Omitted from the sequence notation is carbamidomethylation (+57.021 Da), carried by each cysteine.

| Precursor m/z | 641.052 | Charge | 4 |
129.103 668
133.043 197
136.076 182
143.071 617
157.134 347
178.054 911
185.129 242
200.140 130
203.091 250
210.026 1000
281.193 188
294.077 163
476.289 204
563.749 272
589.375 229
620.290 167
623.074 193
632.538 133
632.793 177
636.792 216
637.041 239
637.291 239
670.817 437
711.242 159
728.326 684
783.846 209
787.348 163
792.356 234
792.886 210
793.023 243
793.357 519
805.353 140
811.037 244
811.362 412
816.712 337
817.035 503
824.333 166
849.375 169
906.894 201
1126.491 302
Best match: LAKYICDNQDTISSKLKECCD (prob. 0.99)
Modified residues: only the fixed ones
Share of listed intensity explained: 53%
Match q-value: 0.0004
Species: Bos taurus
Fragment matches: imm. C(cam) (133.04), imm. Y (136.08), a2 (157.13), b2 (185.13), AK internal (200.14), y2 (294.08), b4 (476.29), y9²⁺ (563.75), b5 (589.38), y10²⁺ (620.29), p-NH3⁴⁺ (636.79), p-NH3⁴⁺+i (637.04), p-NH3⁴⁺+2i (637.29), y11²⁺ (670.82), y5 (711.24), y12²⁺ (728.33), y13-NH3²⁺ (783.85), y13²⁺ (792.36), y19³⁺ (793.02), y19³⁺+i (793.36), y20³⁺ (816.71), y6 (824.33), y14²⁺ (849.38), y15²⁺ (906.89), y9 (1126.49)

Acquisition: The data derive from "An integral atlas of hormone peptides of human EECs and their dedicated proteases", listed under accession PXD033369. The sample under study is from Homo sapiens. Sample details: genotype: wild type. No protease step here; the peptides were measured undigested. MS used: Orbitrap Exploris 480.